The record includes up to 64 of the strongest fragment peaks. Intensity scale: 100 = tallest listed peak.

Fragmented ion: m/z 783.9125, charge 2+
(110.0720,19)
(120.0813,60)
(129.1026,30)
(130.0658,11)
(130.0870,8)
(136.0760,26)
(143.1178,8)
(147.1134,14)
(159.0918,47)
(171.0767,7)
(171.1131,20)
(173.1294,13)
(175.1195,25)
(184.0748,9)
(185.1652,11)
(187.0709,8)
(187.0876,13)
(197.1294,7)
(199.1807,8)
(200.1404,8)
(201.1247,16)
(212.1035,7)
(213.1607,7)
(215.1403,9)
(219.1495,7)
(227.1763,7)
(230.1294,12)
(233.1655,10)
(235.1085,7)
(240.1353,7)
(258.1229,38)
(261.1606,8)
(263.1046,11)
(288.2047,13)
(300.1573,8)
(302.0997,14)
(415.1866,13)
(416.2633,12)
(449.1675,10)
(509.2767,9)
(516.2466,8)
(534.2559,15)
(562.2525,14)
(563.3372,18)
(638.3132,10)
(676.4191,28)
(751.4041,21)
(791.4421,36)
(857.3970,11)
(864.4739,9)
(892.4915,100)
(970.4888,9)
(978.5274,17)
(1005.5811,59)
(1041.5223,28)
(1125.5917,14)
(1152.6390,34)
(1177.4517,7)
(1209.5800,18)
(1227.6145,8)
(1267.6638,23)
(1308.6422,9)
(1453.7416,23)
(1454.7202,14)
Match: IGEDFLTDLFQLR
Reliability: 99%
Other candidates: none found
Modifications: none
Elemental formula: C72H111N17O22
Intensity explained: 54%
Bond coverage: 12 of 12
From protein: Alpha-1,4 glucan phosphorylase (pygb, A4IG19)
Position in protein: 508-520
Protein's organism: Danio rerio
Peaks accounted for:
- y1, 175.1195
- y2, 288.2047
- y3, 416.2633
- y4, 563.3372
- y5, 676.4191
- y6, 791.4421
- y7, 892.4915
- y8, 1005.5811
- y9, 1152.6390
- y10, 1267.6638
- y12, 1453.7416
- b2, 171.1131
- b3, 300.1573
- b4, 415.1866
- b5, 562.2525
- a2, 143.1178
- a5, 534.2559
- internal-GE, 187.0709
- internal-LT-H2O, 197.1294
- internal-LT, 215.1403
- internal-FL-CO, 233.1655
- internal-DF-CO, 235.1085
- internal-FL, 261.1606
- internal-DF, 263.1046
- internal-GED, 302.0997
- internal-GEDF, 449.1675
- imm F, 120.0813

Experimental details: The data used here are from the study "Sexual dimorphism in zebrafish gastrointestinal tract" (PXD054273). The sample comes from Danio rerio. Sample conditions: material: gastrointestinal tract. Proteolysis: trypsin. MS2 spectra: HCD, acquired on Q Exactive HF.